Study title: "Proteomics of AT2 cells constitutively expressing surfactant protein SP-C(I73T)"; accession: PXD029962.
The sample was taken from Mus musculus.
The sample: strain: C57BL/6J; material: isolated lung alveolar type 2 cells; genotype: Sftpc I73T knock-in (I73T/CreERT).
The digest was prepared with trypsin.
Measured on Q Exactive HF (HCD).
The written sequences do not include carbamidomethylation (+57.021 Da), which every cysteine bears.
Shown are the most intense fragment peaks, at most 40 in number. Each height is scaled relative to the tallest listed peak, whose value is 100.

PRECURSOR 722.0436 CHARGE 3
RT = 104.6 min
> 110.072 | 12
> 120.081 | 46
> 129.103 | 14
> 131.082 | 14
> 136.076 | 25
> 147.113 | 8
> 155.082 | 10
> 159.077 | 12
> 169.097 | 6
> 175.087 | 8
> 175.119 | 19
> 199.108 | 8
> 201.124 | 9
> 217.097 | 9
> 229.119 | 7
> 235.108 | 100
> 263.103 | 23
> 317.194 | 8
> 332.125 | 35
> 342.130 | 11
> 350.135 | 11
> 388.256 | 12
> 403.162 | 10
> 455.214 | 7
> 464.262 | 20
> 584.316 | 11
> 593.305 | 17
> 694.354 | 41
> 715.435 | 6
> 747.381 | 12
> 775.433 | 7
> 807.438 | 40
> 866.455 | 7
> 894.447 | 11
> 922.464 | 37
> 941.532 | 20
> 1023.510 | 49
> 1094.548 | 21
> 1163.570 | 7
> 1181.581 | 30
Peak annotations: 147.113 y1 +K, 388.256 y4 +AGI, 715.435 y7 +DLV, 941.532 y9 +PE, 584.316 b5, 747.381 b6 +Y, 894.447 b7 +F, 129.103 y1-H2O, 866.455 a7, 120.081 imm(F), 136.076 imm(Y)
Putative peptide: ALRNEYFEAEPEDLVAGIK (prob. 0.90)
PTMs: none | Formula: C97H150N24O32 | Theoretical neutral mass: 2163.0848 Da | Bonds covered: 7 of 18 | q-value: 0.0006 | Taxon: Mus musculus | Residues whose order the peaks leave open: A1-E5, E8-E10, P11-E12, D13-V15, A16-I18
Likely also present: DFSATDLTEFAAR, charge 2, m/z 722.34; its peaks: 175.119 y1, 263.103 b2, 317.194 y3, 350.135 b3, 464.262 y4, 593.305 y5, 694.354 y6, 807.438 y7, 922.464 y8, 1023.510 y9, 1094.548 y10, 1181.581 y11